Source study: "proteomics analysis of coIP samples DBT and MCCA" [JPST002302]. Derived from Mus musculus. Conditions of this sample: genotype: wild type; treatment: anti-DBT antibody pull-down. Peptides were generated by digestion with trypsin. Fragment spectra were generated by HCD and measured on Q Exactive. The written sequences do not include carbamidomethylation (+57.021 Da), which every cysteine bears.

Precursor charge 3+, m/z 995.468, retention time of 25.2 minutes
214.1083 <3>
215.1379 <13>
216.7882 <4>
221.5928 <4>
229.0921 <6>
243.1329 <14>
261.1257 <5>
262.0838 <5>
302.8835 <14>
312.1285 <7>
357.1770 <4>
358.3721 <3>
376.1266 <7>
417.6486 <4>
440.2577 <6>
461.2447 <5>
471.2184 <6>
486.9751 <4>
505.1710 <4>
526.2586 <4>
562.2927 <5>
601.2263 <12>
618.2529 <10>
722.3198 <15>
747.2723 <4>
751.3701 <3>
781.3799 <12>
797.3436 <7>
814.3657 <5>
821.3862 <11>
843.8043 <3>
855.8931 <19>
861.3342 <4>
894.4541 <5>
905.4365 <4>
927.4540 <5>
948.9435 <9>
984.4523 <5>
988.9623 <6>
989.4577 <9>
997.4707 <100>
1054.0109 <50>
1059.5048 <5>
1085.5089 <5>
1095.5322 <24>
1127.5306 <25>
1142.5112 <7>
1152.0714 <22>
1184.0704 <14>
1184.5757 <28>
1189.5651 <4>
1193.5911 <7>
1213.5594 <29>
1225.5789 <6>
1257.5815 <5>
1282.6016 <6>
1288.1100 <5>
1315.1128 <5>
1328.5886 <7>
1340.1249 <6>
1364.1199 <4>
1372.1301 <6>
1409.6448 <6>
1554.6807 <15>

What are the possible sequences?
LENNM(+15.99)LM(+15.99)LPSVRPEDAGTYVCTATNR
ID confidence: confident, 99%

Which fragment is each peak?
{"a2+": 215.1379, "NN internal": 229.0921, "b2+": 243.1329, "M(+15.99)L internal": 261.1257, "NM(+15.99) internal": 262.0838, "b3+": 357.1770, "NNM(+15.99) internal": 376.1266, "PSVR internal": 440.2577, "y4+": 461.2447, "b4+": 471.2184, "ENNM(+15.99) internal": 505.1710, "y5+": 562.2927, "b5-NH3+": 601.2263, "b5+": 618.2529, "y6+": 722.3198, "y7+": 821.3862, "y15++": 855.8931, "b8-CH4SO+": 927.4540, "y17++": 948.9435, "y8+": 984.4523, "y18-NH3++": 988.9623, "prec-H2O+++": 989.4577, "y18++": 997.4707, "y19++": 1054.0109, "y9+": 1085.5089, "y20-CH4SO++": 1095.5322, "y20++": 1127.5306, "y10+": 1142.5112, "y21-CH4SO++": 1152.0714, "y21++": 1184.0704, "y21++ isotope": 1184.5757, "y11+": 1213.5594, "y22++": 1257.5815, "y12+": 1328.5886, "y14+": 1554.6807}

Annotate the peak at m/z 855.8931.
m/z 855.8931, ion y15++, the last 15 residues (RPEDAGTYVCTATNR), charge 2+.